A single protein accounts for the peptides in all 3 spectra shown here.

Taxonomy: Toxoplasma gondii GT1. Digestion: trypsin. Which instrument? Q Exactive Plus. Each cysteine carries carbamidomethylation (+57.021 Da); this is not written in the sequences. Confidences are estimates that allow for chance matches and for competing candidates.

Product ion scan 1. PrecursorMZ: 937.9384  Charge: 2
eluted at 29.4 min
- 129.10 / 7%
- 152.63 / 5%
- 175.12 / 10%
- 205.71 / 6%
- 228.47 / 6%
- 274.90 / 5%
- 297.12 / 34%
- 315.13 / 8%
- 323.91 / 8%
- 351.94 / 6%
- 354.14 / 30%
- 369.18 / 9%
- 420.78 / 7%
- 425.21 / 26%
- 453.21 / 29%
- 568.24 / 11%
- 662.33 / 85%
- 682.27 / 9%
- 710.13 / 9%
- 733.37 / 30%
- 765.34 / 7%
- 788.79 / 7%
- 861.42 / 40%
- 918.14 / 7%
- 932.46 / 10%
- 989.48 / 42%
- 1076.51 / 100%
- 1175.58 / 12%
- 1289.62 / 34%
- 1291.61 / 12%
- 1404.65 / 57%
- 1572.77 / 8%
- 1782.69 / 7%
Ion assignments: {"175.12": "y1", "662.33": "y6", "733.37": "y7", "861.42": "y9", "932.46": "y10", "989.48": "y11", "1076.51": "y12", "1175.58": "y13", "1289.62": "y15", "1404.65": "y16", "315.13": "b3", "297.12": "b3-H2O", "354.14": "b4-H2O", "453.21": "b5-H2O", "568.24": "b6-H2O", "682.27": "b8-H2O"}
Interpretation: EGQGVDGGVSGAGAAPTAMSR (very strong)

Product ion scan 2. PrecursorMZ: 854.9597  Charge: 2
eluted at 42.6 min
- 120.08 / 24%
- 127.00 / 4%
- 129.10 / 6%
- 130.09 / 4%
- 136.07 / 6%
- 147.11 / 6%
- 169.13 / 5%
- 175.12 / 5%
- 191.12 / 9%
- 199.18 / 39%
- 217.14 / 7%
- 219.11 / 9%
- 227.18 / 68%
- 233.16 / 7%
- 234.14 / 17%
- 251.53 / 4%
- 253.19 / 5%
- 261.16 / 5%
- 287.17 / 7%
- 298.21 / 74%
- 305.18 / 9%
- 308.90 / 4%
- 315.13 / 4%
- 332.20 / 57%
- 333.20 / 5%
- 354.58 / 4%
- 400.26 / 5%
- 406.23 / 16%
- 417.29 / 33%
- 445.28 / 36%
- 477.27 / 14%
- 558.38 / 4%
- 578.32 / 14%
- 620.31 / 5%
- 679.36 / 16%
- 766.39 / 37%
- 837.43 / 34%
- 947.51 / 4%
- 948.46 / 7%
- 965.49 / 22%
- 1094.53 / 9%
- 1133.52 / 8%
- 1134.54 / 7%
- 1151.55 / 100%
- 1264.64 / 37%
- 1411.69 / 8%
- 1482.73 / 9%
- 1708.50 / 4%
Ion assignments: {"147.11": "y1", "234.14": "y2", "305.18": "y3", "406.23": "y4", "477.27": "y5", "578.32": "y6", "679.36": "y7", "766.39": "y8", "837.43": "y9", "965.49": "y10", "1094.53": "y11", "1151.55": "y12", "1264.64": "y13", "1411.69": "y14", "1482.73": "y15", "227.18": "b2", "298.21": "b3", "445.28": "b4", "129.10": "y1-H2O", "130.09": "y1-NH3", "287.17": "y3-H2O", "948.46": "y10-NH3", "1134.54": "y12-NH3", "199.18": "a2", "417.29": "a4", "191.12": "int(AF-CO)", "219.11": "int(AF)", "233.16": "int(FL-CO)", "261.16": "int(FL)", "315.13": "int(GEQ)", "332.20": "int(LAF)", "120.08": "immonium F"}
Interpretation: ILAFLGEQASTTATASK (very strong)

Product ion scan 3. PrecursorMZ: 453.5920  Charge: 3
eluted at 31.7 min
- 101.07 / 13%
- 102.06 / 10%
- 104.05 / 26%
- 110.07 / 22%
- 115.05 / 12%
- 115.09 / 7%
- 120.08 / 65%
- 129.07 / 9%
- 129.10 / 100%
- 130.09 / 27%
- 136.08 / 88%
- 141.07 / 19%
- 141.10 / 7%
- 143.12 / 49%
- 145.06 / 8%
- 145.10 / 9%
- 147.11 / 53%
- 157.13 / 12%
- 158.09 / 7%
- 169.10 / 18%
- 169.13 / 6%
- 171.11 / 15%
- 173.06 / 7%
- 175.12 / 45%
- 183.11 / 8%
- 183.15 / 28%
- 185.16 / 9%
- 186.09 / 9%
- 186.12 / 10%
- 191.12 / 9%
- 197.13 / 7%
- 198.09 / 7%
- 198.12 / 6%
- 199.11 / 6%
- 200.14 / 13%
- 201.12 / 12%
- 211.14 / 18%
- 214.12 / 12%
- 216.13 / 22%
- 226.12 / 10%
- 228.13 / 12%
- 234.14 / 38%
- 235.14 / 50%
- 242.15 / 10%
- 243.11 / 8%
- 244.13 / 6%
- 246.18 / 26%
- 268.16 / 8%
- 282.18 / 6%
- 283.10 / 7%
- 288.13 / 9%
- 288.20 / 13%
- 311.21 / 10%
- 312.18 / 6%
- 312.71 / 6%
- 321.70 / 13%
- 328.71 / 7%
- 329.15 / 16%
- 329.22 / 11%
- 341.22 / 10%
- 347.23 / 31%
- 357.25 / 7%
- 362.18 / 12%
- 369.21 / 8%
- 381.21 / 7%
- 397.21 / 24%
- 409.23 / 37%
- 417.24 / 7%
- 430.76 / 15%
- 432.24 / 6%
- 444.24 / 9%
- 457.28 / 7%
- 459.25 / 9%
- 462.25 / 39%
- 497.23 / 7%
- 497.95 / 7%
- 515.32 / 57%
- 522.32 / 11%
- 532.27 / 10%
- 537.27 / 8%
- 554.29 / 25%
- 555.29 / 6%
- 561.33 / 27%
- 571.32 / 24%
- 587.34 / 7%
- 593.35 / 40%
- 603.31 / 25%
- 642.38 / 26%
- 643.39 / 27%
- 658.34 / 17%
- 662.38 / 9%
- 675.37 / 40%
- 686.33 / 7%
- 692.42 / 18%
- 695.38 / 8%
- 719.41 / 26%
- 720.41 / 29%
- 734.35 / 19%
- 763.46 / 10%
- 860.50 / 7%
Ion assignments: {"147.11": "y1", "234.14": "y2", "347.23": "y3", "462.25": "y4", "561.33": "y5", "675.37": "y6", "216.13": "b2", "329.22": "b3", "457.28": "b4", "571.32": "b5", "129.10": "y1-H2O", "130.09": "y1-NH3", "444.24": "y4-H2O", "658.34": "y6-NH3", "198.12": "b2-H2O", "199.11": "b2-NH3", "311.21": "b3-H2O", "554.29": "b5-NH3", "329.15": "int(NVD)", "101.07": "immonium Q"}
Interpretation: SKLQNLNVDLSK (very strong)

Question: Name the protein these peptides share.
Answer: Coatomer subunit gamma (TGGT1_273370, S7V3E5).

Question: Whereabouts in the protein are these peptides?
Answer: SKLQNLNVDLSK (9-20), ILAFLGEQASTTATASK (510-526), EGQGVDGGVSGAGAAPTAMSR (750-770).

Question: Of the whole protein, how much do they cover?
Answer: 5% of the protein: 50 of 1044 residues.